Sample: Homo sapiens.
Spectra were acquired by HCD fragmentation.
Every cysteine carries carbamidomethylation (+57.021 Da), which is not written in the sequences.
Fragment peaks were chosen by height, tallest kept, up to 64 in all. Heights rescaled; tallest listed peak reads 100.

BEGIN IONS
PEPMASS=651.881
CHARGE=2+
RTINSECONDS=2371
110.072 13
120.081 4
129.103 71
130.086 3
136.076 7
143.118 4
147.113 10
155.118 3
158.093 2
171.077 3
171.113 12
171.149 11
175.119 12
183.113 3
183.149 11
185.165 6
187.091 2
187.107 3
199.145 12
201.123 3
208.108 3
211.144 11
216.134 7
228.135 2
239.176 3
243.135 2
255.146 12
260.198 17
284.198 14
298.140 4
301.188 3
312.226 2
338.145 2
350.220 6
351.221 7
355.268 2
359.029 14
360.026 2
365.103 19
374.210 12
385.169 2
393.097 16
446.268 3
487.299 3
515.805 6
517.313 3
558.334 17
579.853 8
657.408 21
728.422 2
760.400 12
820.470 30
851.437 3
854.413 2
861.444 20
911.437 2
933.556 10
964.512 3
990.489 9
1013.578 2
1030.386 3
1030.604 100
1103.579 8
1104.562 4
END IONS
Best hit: (carb)-TKPLYVALAQR
Estimated confidence: near certain
Not ruled out: none found
Calculated monoisotopic mass: 1301.7456 Da; Intensity explained: 41%; Residues the ladder does not order: A9-Q10
Assignments: 136.076: Y immonium | 158.093: y1-NH3 | 175.119: y1 | 255.146: b2-H2O | 284.198: internal VAL | 374.210: y3 | 487.299: y4 | 515.805: y9(2+) | 558.334: y5 | 579.853: y10(2+) | 657.408: y6 | 820.470: y7 | 933.556: y8 | 1013.578: y9-NH3 | 1030.604: y9